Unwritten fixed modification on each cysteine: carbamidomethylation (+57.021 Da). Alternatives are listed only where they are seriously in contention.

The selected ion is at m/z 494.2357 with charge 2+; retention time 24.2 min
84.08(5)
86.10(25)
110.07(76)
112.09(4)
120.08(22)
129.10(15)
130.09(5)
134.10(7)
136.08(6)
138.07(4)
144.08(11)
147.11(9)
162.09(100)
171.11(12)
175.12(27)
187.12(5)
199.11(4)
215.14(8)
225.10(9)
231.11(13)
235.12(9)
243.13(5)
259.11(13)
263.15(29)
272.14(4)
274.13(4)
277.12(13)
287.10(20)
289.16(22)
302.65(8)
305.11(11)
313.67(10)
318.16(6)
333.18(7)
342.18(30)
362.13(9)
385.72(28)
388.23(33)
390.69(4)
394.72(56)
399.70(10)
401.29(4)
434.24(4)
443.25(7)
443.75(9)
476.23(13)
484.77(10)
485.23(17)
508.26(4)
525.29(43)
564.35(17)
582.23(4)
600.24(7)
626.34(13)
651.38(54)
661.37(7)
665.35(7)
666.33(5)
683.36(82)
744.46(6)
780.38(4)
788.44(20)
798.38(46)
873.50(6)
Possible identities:
1) (ac)-FDGTHVNR (confidence 90%)
Bonds covered: 7 of 7
Measured neutral mass: 986.457 Da
Residues whose order the peaks leave open: none
What each peak is: 110.07 is imm. H | 112.09 is imm. R-17 | 120.08 is imm. F | 162.09 is a(1) | 175.12 is y(1) | 263.15 is y(4)(2+) | 272.14 is y(2)-17 | 277.12 is a(2) | 287.10 is b(2)-18 | 289.16 is y(2) | 305.11 is b(2) | 313.67 is y(5)(2+) | 333.18 is y(6)-18(2+) | 342.18 is y(6)(2+) | 362.13 is b(3) | 388.23 is y(3) | 390.69 is y(7)-18(2+) | 399.70 is y(7)(2+) | 485.23 is prec-18(2+) | 508.26 is y(4)-17 | 525.29 is y(4) | 582.23 is b(5)-18 | 600.24 is b(5) | 626.34 is y(5) | 665.35 is y(6)-18 | 666.33 is y(6)-17 | 683.36 is y(6) | 780.38 is y(7)-18 | 798.38 is y(7)

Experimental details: Taxon: Prevotella intermedia ATCC 25611 = DSM 20706. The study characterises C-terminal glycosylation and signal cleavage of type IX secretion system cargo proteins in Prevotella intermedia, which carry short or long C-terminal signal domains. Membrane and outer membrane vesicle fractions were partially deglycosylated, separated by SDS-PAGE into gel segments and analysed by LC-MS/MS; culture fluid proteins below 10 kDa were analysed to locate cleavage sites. The sample: strain: ATCC 25611; medium: brain-heart infusion and tryptic soy broth with hemin, vitamin K and cysteine; time: 24 h growth. Proteolysis: trypsin. Instrument = Orbitrap Fusion Lumos.